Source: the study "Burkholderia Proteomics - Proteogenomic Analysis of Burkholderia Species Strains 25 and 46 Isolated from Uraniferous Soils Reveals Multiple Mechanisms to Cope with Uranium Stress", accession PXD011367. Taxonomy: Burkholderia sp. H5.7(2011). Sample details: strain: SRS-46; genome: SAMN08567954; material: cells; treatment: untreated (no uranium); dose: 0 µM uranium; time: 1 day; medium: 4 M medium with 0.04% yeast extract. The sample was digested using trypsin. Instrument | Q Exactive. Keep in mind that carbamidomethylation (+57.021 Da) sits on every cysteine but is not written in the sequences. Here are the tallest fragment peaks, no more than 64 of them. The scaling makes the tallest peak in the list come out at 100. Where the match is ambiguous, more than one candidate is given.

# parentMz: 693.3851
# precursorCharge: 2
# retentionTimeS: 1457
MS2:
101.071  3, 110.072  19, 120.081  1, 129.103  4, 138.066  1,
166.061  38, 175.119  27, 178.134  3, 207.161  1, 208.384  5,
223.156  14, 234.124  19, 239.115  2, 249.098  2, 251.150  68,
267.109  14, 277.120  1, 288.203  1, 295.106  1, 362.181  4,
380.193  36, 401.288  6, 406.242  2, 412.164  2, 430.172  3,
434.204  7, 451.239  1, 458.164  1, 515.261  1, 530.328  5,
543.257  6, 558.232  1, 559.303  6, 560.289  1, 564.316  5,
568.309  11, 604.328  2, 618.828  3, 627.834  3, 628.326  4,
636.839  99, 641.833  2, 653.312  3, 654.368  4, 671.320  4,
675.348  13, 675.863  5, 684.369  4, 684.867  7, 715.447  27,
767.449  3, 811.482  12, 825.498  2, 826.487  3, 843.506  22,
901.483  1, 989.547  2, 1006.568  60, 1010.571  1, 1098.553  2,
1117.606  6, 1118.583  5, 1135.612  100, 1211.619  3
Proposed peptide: IHEYQGKEILR
Probability correct: 99%
Also possible: nothing close
Error: +6.7 ppm; Share of listed intensity explained: 80%; Observed mass: 1384.756 Da; Order not shown by the fragments: G6-K7
Annotation: 1135.612 y9; 636.839 y10++; 251.150 b2; 1006.568 y8; 380.193 b3; 175.119 y1; 715.447 y6; 843.506 y7; 110.072 Imm-H; 223.156 a2; 267.109 HE internal; 568.309 y9++; 684.867 parent-NH3++; 543.257 b4; 1117.606 y9-H2O; 559.303 y9-H2O++; 401.288 y3; 1118.583 y9-NH3; 530.328 y4; 628.326 y10-NH3++; 684.369 parent-H2O++; 671.320 b5; 362.181 b3-H2O; 627.834 y10-H2O++; 430.172 HEY internal; 101.071 Imm-Q; 249.098 HE-H2O internal; 1098.553 b9; 239.115 HE-CO internal; 989.547 y8-NH3; 412.164 HEY-H2O internal; 825.498 y7-H2O; 558.232 HEYQ internal; 515.261 a4; 288.203 y2